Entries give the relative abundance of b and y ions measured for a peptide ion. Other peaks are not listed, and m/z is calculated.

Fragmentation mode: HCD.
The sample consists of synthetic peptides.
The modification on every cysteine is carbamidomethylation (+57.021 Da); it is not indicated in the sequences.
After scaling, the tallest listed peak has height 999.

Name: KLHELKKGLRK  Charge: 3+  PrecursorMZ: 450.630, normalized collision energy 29
- 147.113; 20 = y1+
- 237.163; 20 = y4++
- 242.186; 60 = b2+
- 301.211; 160 = y5++
- 365.258; 70 = y6++
- 375.237; 80 = b6++
- 379.245; 40 = b3+
- 416.298; 10 = y3+
- 421.800; 150 = y7++
- 439.285; 220 = b7++
- 473.319; 390 = y4+
- 486.322; 110 = y8++
- 508.288; 110 = b4+
- 554.851; 909 = y9++
- 601.414; 290 = y5+
- 611.393; 999 = y10++
- 621.372; 100 = b5+
- 729.509; 50 = y6+
- 749.467; 80 = b6+
- 842.593; 60 = y7+
- 971.636; 60 = y8+

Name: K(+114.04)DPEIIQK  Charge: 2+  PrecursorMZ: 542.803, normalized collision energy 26
- 147.113; 100 = y1+
- 275.171; 100 = y2+
- 358.172; 480 = b2+
- 364.221; 30 = y6++
- 388.255; 140 = y3+
- 501.340; 60 = y4+
- 584.267; 30 = b4+
- 630.382; 20 = y5+
- 697.352; 120 = b5+
- 727.435; 999 = y6+
- 810.436; 110 = b6+
- 842.462; 90 = y7+
- 938.494; 60 = b7+

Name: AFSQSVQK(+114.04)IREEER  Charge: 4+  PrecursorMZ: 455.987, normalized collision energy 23
- 219.113; 160 = b2+
- 304.162; 20 = y2+
- 306.145; 10 = b3+
- 358.528; 10 = y7+++
- 359.678; 20 = y5++
- 401.214; 30 = y8+++
- 416.220; 80 = y6++
- 434.237; 20 = y9+++
- 463.248; 30 = y10+++
- 463.581; 20 = b11+++
- 505.934; 60 = y11+++
- 506.595; 10 = b12+++
- 521.235; 70 = b5+
- 534.945; 999 = y12+++
- 537.289; 200 = y7++
- 583.967; 280 = y13+++
- 601.318; 699 = y8++
- 650.852; 140 = y9++
- 694.368; 769 = y10++
- 694.868; 529 = b11++
- 758.397; 50 = y11++
- 759.389; 20 = b12++
- 801.913; 30 = y12++

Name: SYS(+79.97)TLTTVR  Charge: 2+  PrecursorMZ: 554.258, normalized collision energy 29
- 175.119; 160 = y1+
- 251.103; 460 = b2+
- 274.187; 90 = y2+
- 295.187; 30 = y5++
- 375.235; 240 = y3+
- 418.101; 80 = b3+
- 476.283; 999 = y4+
- 510.742; 30 = y8++
- 589.367; 579 = y5+
- 690.414; 480 = y6+
- 857.413; 609 = y7+

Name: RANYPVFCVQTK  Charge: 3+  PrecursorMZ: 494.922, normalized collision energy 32
- 147.113; 30 = y1+
- 248.160; 50 = y2+
- 301.656; 50 = b5++
- 342.188; 170 = b3+
- 376.219; 60 = y3+
- 391.697; 30 = y6++
- 475.287; 120 = y4+
- 489.758; 10 = y8++
- 505.252; 999 = b4+
- 635.318; 170 = y5+
- 701.373; 190 = b6+
- 782.387; 350 = y6+
- 848.441; 20 = b7+
- 881.455; 50 = y7+
- 978.508; 10 = y8+

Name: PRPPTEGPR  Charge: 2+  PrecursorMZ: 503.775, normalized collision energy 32
- 175.119; 60 = y1+
- 254.161; 799 = b2+
- 329.193; 290 = y3+
- 377.198; 210 = y7++
- 455.249; 40 = y8++
- 656.336; 50 = y6+
- 678.357; 200 = b6+
- 735.378; 70 = b7+
- 753.389; 999 = y7+
- 832.431; 30 = b8+

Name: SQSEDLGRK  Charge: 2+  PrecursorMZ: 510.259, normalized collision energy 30
- 147.113; 110 = y1+
- 216.098; 529 = b2+
- 303.130; 70 = b3+
- 303.214; 30 = y2+
- 360.235; 70 = y3+
- 402.714; 110 = y7++
- 466.743; 50 = y8++
- 473.319; 170 = y4+
- 547.199; 20 = b5+
- 588.346; 130 = y5+
- 717.389; 170 = y6+
- 804.421; 999 = y7+
- 873.406; 20 = b8+

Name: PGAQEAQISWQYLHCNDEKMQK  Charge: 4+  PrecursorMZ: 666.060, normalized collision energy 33
- 136.075; 330 = Imm-Y
- 147.113; 310 = y1+
- 155.081; 140 = b2+
- 226.119; 270 = b3+
- 275.171; 170 = y2+
- 354.177; 400 = b4+
- 406.212; 280 = y3+
- 483.220; 589 = b5+
- 534.307; 130 = y4+
- 554.257; 579 = b6+
- 595.258; 250 = y9++
- 651.800; 180 = y10++
- 663.349; 200 = y5+
- 682.315; 999 = b7+
- 733.332; 470 = y11++
- 778.376; 140 = y6+
- 795.400; 260 = b8+
- 797.361; 270 = y12++
- 882.432; 170 = b9+
- 890.401; 450 = y13++
- 892.419; 140 = y7+
- 933.917; 799 = y14++
- 990.459; 320 = y15++
- 1052.450; 280 = y8+
- 1189.509; 320 = y9+
- 1302.593; 190 = y10+
- 1465.656; 100 = y11+

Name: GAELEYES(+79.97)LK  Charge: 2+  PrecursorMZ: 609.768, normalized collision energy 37
- 129.066; 999 = b2+
- 147.113; 300 = y1+
- 258.108; 719 = b3+
- 260.197; 210 = y2+
- 371.193; 70 = b4+
- 427.195; 120 = y3+
- 719.301; 180 = y5+
- 848.344; 80 = y6+
- 961.428; 90 = y7+